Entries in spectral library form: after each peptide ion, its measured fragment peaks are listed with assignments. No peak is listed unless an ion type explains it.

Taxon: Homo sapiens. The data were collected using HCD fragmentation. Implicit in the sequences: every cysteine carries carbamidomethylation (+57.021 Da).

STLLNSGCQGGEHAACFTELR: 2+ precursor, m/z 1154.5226
101.071	4	imm(Q)
110.071	25	imm(H)
120.081	8	imm(F)
133.042	4	imm(C(cam))
175.119	51	y(1)
189.087	8	b(2)
199.180	4	int(LL-CO)
227.176	6	int(LL)
228.133	7	int(LN)
243.134	4	int(EL)
284.160	100	b(3)-H2O
288.202	53	y(2)
302.170	54	b(3)
341.219	4	int(LLN)
397.241	4	b(4)-H2O
415.252	8	b(4)
417.246	16	y(3)
512.273	5	b(5)-NH3
518.292	24	y(4)
616.332	5	b(6)
656.320	4	b(7)-NH3
665.357	19	y(5)
818.343	8	y(14)^2
818.852	14	y(14)^2 iso1
825.393	51	y(6)
838.364	6	y(15)-NH3^2
846.857	21	y(15)^2
890.375	33	y(16)^2
896.426	61	y(7)
947.394	23	y(17)^2
967.470	52	y(8)
1003.938	17	y(18)^2
1004.445	28	y(18)^2 iso1
1060.486	8	y(19)^2
1060.982	15	y(19)^2 iso1
1104.526	59	y(9)
1145.513	8	precursor-H2O^2
1146.021	45	precursor-NH3^2
1233.558	6	y(10)
1290.601	27	y(11)
1341.564	14	b(13)
1347.616	45	y(12)
1412.596	6	b(14)
1475.642	17	y(13)
1476.651	17	y(13) iso1
1483.661	15	b(15)
1779.736	7	y(16)
1876.746	5	y(17)-NH3
Match probability: 0.99

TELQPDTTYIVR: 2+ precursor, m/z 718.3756
175.119	2	y(1)
203.103	20	a(2)
213.086	1	b(2)-H2O
231.098	67	b(2)
242.151	26	int(LQ)
274.188	2	y(2)
344.182	22	b(3)
387.272	2	y(3)
444.248	1	a(4)
454.231	2	b(4)-H2O
472.242	11	b(4)
550.334	2	y(4)
752.429	9	y(6)
964.513	100	y(8)
1075.544	2	y(9)-NH3
1092.563	5	y(9)
Match probability: 0.99

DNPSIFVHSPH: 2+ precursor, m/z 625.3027
88.040	30	a(1)
110.072	62	imm(H)
120.081	33	imm(F)
138.066	6	y(1)-H2O
156.077	69	y(1)
202.083	9	a(2)
212.067	18	b(2)-H2O
213.051	16	b(2)-NH3
230.078	79	b(2)
253.130	60	y(2)
280.166	23	int(PSI-H2O)
298.178	8	int(PSI)
310.103	11	b(3)-NH3
322.154	7	y(3)-H2O
340.161	35	y(3)
396.152	28	b(4)-H2O
414.165	7	b(4)
459.211	15	y(4)-H2O
471.238	21	int(FVHS)
477.222	46	y(4)
510.769	100	y(9)^2
567.792	19	y(10)^2
568.296	24	y(10)^2 iso1
576.289	20	y(5)
723.358	56	y(6)
836.451	27	y(7)
923.469	17	y(8)
1020.522	21	y(9)
Match probability: 0.99

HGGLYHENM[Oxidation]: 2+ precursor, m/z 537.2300
102.056	6	imm(E)
110.072	100	imm(H)
136.076	1	imm(Y)
166.054	10	y(1)
167.093	5	a(2)
195.088	19	b(2)
216.098	2	y(2)-CH4SO
226.083	2	int(EN-H2O)
234.099	1	b(3)-H2O
244.094	1	int(EN)
252.110	4	b(3)
262.086	1	y(2)-H2O
263.070	5	y(2)-NH3
267.110	4	int(HE)
280.097	11	y(2)
301.131	1	int(YH)
333.162	17	b(6)^2
337.198	4	a(4)
365.194	8	b(4)
381.153	1	int(HEN)
391.129	3	y(3)-H2O
397.683	16	b(7)^2
409.140	2	y(3)
430.173	2	int(YHE)
445.701	1	b(8)-H2O^2
446.194	2	b(8)-NH3^2
454.705	16	b(8)^2
482.199	3	y(4)-CH4SO
500.262	7	a(5)
505.229	13	precursor-CH4SO^2
528.185	1	y(4)-H2O
528.221	3	precursor-H2O^2
528.259	23	b(5)
528.717	9	precursor-NH3^2
546.199	7	y(4)
637.321	7	a(6)
647.309	2	b(6)-H2O
665.317	10	b(6)
709.263	2	y(5)
766.368	3	a(7)
794.360	7	b(7)
815.371	2	y(7)-CH4SO
872.392	7	y(8)-CH4SO
879.368	3	y(7)
908.406	2	b(8)
918.382	2	y(8)-H2O
919.365	4	y(8)-NH3
936.389	11	y(8)
Match probability: 0.99

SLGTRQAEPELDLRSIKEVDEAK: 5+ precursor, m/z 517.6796
102.055	20	imm(E)
129.102	25	y(1)-H2O
130.086	12	y(1)-NH3
147.113	26	y(1)
173.129	100	a(2)
183.112	2	b(2)-H2O
200.139	2	y(2)-H2O
201.124	23	b(2)
218.150	15	y(2)
258.144	3	b(3)
329.186	3	y(3)-H2O
347.191	2	y(3)
429.915	14	y(11)^3
455.213	6	int(PELD)
514.274	12	precursor-NH3^5
543.286	2	y(5)-H2O
561.289	2	y(5)
581.316	33	y(15)^3
581.651	41	y(15)^3 iso1
644.361	11	y(11)^2
690.324	3	y(6)
701.875	12	y(12)^2
758.424	17	y(13)^2
822.935	9	y(14)^2
843.424	2	b(8)
871.472	34	y(15)^2
Match probability: 0.99